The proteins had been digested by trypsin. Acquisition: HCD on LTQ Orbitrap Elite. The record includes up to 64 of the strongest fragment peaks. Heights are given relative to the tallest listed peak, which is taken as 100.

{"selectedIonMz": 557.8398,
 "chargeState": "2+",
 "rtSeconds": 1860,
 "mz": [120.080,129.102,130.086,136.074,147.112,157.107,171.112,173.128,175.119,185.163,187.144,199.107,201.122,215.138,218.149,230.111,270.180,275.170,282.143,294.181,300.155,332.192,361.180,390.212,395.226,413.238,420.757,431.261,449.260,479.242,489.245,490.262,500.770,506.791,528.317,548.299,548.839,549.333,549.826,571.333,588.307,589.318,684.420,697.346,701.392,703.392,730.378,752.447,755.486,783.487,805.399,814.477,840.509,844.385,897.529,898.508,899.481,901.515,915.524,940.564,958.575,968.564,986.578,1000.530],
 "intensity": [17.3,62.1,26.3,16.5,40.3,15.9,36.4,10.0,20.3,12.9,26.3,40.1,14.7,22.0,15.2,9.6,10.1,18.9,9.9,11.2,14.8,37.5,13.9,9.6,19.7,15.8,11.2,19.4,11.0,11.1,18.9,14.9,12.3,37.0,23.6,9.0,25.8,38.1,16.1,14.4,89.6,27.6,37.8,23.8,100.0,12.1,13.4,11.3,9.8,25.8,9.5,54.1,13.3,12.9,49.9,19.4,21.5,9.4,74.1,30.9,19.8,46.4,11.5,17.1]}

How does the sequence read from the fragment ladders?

The neutral mass of the precursor (m/z 557.8398, 2+) is 1113.665 Da.

y series, C-terminal residue first, counted from water plus a proton (19.018):
y1 147.112: +128.094 = K
y2 218.149: +71.037 = A
y3 275.170: +57.021 = G
y4 332.192: +57.022 = G
y5 431.261: +99.069 = V
y? 958.575: +527.314 = a gap (residues unknown)
What is left from the last y ion to MH+: 156.10 = R

b fragments, read from the N-terminus, starting with one proton (1.007):
b? 571.333: +570.326 = a gap (residues unknown)
b? 684.420: +113.087 = L/I
b? 783.487: +99.067 = V
b? 840.509: +57.022 = G
b? 897.529: +57.020 = G
b? 968.564: +71.035 = A
Going from the last b ion to the whole peptide (MH+ minus water): 128.10 = K

From b 571.333, y 958.575 and the neutral mass: 414.23 = a gap (residues unknown)

The steps fix R[414.23]LVGGAK, where a mass stands for residues that they leave open. L = Leu or Ile.

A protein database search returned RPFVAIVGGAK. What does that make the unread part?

414.23 Da is PFVA, whose residues add up to 414.227.
Its calculated mass is 1113.666 Da, and the precursor gives 1113.665.

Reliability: high, 99%
Peak assignments: y1-H2O (129.10), b9 (897.53), b10 (968.56), y1 (147.11), p-NH3++ (549.33), b6 (684.42), y4 (332.19), y1-NH3 (130.09), p-H2O++ (548.84), b7 (783.49), internal PFVAI (528.32), y10 (958.58), y5 (431.26), y3 (275.17), imm(F) (120.08), y2 (218.15), y2-NH3 (201.12), b5 (571.33), b8 (840.51), b8++ (420.76), internal IVG (270.18), a7 (755.49)